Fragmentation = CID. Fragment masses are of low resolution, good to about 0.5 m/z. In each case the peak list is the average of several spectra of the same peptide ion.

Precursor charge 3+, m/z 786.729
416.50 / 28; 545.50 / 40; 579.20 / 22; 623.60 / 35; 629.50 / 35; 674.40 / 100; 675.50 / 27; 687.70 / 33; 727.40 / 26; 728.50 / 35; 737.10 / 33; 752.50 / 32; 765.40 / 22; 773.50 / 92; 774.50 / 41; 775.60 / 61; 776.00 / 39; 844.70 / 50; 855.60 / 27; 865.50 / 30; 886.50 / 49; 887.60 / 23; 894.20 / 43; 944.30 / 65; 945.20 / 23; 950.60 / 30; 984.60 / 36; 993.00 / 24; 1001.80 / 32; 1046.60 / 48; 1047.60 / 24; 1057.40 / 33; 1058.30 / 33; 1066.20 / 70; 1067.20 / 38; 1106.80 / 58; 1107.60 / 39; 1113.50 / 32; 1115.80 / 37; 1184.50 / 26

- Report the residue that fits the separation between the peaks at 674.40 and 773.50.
  Peak-to-peak difference 99.10; matches valine (V), residue mass 99.07.

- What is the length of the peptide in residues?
  19 residues in total.

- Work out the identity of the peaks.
  - y4, 545.50
- y5, 674.40
- y6, 773.50
- y7, 886.50
- y8, 1046.60
- y10 2+, 623.60
- y11 2+, 687.70
- y12 2+, 752.50
- y15 2+, 944.30
- y16 2+, 1001.80
- y17 2+, 1066.20
- b6, 727.40
- b7, 855.60
- b8, 984.60
- b9, 1113.50
- b10, 1184.50
- b12 2+, 737.10
- b18 2+, 1106.80
- y5 isotope, 675.50
- y6 isotope, 774.50
- y7 isotope, 887.60
- y8 isotope, 1047.60

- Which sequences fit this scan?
  NIEDRVQEEAQC[+57.0215]LVEELRK
Estimated confidence: 99%

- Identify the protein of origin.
  Cytochrome P450 2C7 (Cyp2c7, P05179), residues 140 to 158.

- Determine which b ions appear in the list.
  b6, b7, b8, b9, b10, b12 and b18.

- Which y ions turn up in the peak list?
  y4, y5, y6, y7, y8, y10, y11, y12, y15, y16 and y17.